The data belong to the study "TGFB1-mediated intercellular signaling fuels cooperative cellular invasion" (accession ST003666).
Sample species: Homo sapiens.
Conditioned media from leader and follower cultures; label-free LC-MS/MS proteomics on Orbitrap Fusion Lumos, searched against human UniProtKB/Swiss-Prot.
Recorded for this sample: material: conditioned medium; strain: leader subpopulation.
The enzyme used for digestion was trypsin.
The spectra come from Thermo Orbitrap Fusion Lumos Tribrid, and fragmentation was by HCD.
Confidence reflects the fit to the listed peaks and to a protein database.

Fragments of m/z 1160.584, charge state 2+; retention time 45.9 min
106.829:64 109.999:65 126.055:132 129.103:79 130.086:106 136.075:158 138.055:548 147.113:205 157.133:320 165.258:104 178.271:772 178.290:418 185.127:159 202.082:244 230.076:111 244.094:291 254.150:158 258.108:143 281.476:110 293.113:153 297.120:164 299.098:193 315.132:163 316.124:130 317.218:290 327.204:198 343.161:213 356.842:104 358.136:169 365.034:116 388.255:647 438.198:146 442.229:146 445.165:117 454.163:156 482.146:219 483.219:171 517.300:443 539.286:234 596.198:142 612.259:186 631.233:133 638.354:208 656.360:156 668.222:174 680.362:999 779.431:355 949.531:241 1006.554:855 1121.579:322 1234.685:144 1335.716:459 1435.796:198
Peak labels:
680.362 y6
1006.554 y10
388.255 y4
1335.716 y13
517.300 y5
779.431 y7
1121.579 y11
157.133 a2
244.094 int NE
317.218 y3
202.082 int SN
949.531 y9
343.161 int LDGG
147.113 y1
327.204 int GGLV
612.259 b6-NH3
483.219 b5-NH3
358.136 int NNE
297.120 int NEA-H2O
315.132 int NEA
185.127 b2
136.075 Imm-Y
254.150 b3-H2O
293.113 int YE
258.108 int ADA
316.124 int SNN
445.165 int SNNE
230.076 int DGG
130.086 y1-NH3
129.103 y1-H2O
Best candidate: AISNNEADAVTLDGGLVYEAGLK
ID confidence: confident, 99%
Mods: none | Monoisotopic mass: 2319.1594 Da | Protein match: Serotransferrin (TF, Q29443) | Position in protein: 69-91